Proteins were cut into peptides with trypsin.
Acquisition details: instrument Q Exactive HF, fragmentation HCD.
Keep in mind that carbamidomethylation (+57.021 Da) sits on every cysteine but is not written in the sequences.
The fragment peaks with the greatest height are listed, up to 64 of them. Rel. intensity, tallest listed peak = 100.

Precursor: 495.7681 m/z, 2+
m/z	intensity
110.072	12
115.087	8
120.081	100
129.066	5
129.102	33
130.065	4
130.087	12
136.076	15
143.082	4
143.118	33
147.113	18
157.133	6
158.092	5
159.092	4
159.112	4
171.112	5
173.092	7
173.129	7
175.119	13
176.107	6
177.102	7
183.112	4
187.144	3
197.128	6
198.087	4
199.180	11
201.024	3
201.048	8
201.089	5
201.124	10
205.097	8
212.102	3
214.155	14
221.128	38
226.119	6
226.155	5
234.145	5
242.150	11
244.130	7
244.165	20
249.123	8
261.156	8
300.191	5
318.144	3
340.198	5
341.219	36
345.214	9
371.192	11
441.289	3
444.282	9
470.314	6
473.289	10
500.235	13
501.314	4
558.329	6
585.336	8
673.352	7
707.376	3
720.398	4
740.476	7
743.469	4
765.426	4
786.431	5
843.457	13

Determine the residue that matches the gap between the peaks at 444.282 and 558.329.
With a residue mass of 114.043, asparagine (N) matches the gap of 114.047.

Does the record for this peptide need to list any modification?
None to report.

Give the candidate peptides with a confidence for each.
FGLDNPLSK
Confidence: 0.99

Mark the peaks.
F immonium 120.081; y1-H2O 129.102; y1-NH3 130.087; y1 147.113; a2 177.102; b2 205.097; y2 234.145; y4 444.282; y5 558.329; y6 673.352; y7 786.431; y8 843.457

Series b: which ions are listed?
b2.

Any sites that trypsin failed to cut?
None.

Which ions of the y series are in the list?
y1, y2, y4, y5, y6, y7 and y8.

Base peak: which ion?
Ion: F immonium. m/z: 120.081. Corresponds to the immonium ion of phenylalanine.